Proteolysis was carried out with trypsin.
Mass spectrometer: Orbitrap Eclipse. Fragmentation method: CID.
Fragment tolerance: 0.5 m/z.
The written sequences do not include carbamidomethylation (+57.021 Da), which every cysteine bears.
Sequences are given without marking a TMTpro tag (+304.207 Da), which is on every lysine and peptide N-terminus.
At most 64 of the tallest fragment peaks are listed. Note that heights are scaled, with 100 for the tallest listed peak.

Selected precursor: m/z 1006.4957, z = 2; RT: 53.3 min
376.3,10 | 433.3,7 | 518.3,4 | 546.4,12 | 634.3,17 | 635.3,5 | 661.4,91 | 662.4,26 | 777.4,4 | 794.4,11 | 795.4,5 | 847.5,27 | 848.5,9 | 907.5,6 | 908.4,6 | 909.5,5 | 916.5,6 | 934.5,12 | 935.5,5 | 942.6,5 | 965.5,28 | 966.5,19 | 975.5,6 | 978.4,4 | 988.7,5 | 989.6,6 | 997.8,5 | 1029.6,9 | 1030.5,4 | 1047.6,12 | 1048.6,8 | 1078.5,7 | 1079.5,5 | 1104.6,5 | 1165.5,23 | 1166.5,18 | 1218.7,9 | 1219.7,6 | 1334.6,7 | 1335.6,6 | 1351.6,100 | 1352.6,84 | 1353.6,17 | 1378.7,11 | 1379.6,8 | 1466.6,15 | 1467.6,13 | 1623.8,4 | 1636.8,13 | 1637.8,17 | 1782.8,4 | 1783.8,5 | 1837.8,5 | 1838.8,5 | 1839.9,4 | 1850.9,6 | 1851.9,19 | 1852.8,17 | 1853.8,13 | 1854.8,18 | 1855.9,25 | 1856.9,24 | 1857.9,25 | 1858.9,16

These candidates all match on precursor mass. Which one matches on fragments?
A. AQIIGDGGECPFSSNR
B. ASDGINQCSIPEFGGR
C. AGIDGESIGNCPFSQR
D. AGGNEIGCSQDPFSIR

C (AGIDGESIGNCPFSQR). Ion types: b and y; matched: 3 for A, 5 for B, 20 for C and 6 for D.

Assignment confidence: 0.99
Labelled peaks:
| m/z | ion |
|---|---|
| 376.3 | b1 |
| 433.3 | b2 |
| 518.3 | a3 |
| 546.4 | b3 |
| 634.3 | y5 |
| 635.3 | y5 isotope |
| 661.4 | b4 |
| 662.4 | b4 isotope |
| 777.4 | y6-NH3 |
| 794.4 | y6 |
| 795.4 | y6 isotope |
| 847.5 | b6 |
| 848.5 | b6 isotope |
| 908.4 | y7 |
| 916.5 | b7-H2O |
| 934.5 | b7 |
| 935.5 | b7 isotope |
| 965.5 | y8 |
| 966.5 | y8 isotope |
| 1029.6 | b8-H2O |
| 1030.5 | b8-H2O isotope |
| 1047.6 | b8 |
| 1048.6 | b8 isotope |
| 1078.5 | y9 |
| 1079.5 | y9 isotope |
| 1104.6 | b9 |
| 1165.5 | y10 |
| 1166.5 | y10 isotope |
| 1218.7 | b10 |
| 1219.7 | b10 isotope |
| 1334.6 | y12-NH3 |
| 1335.6 | y12-NH3 isotope |
| 1351.6 | y12 |
| 1352.6 | y12 isotope |
| 1378.7 | b11 |
| 1379.6 | b11 isotope |
| 1466.6 | y13 |
| 1467.6 | y13 isotope |
| 1636.8 | y15 |
| 1837.8 | b15 |
| 1838.8 | b15 isotope |